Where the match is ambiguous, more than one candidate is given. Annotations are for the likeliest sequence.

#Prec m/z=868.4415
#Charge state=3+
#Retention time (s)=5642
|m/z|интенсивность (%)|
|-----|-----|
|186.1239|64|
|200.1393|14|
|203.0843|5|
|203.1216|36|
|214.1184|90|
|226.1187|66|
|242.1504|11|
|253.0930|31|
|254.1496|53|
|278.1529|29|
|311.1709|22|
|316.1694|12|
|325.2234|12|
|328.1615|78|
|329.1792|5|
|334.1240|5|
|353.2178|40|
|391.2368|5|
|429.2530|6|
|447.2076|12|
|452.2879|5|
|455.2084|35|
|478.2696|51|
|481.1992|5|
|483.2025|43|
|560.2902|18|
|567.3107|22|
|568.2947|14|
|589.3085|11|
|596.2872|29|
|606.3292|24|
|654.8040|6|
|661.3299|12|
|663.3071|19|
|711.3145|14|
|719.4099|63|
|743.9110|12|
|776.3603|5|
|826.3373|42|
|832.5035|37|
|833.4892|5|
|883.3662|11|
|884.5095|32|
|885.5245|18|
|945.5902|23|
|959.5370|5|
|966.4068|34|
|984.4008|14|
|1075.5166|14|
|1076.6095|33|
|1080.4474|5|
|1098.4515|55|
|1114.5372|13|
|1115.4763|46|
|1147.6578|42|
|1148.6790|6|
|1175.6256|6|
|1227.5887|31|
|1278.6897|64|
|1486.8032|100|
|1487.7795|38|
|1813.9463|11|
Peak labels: 278.1529 y2 +MK | 391.2368 y3 +I | 478.2696 y4 +S | 606.3292 y5 +Q | 719.4099 y6 +I | 832.5035 y7 +I | 945.5902 y8 +L | 1076.6095 y9 +M | 1147.6578 y10 +A | 1278.6897 y11 +M | 483.2025 b4 | 596.2872 b5 +L | 711.3145 b6 +D | 826.3373 b7 +D | 883.3662 b8 +G | 984.4008 b9 +T | 1098.4515 b10 +N | 663.3071 b12^2 +KV | 589.3085 y5-NH3 | 966.4068 b9-H2O | 1080.4474 b10-H2O | 654.8040 b12-NH3^2 | 203.1216 a2 | 455.2084 a4 | 568.2947 a5 | 203.0843 MA internal | 242.1504 IQ internal | 253.0930 DH internal | 311.1709 IQS-H2O internal | 316.1694 AML internal | 329.1792 IQS internal | 334.1240 MAM internal | 429.2530 AMLI internal | 447.2076 MAML internal
Sequences that fit:
  VMDHLDDGTNKVMAMLIIQSIMK (0.99)
Formula: C111H191N29O34S4
Precursor mass error: +1.4 ppm
Matched intensity: 51%
Bonds covered: 17 of 22
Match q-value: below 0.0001
Observed mass: 2602.303 Da

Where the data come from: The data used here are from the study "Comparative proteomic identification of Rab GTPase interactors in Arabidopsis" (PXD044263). In terms of species, the sample is from Arabidopsis thaliana. Sample conditions: strain: Col-0; material: roots; treatment: naphthyl acetic acid; dose: 5 µM; time: 3 days after treatment (17 days growth); medium: 0.3x Murashige and Skoog, 1% sucrose, liquid; extract: anti-GFP co-immunoprecipitation of crosslinked microsomes. Proteins were cut into peptides with trypsin. MS instrument: Q Exactive.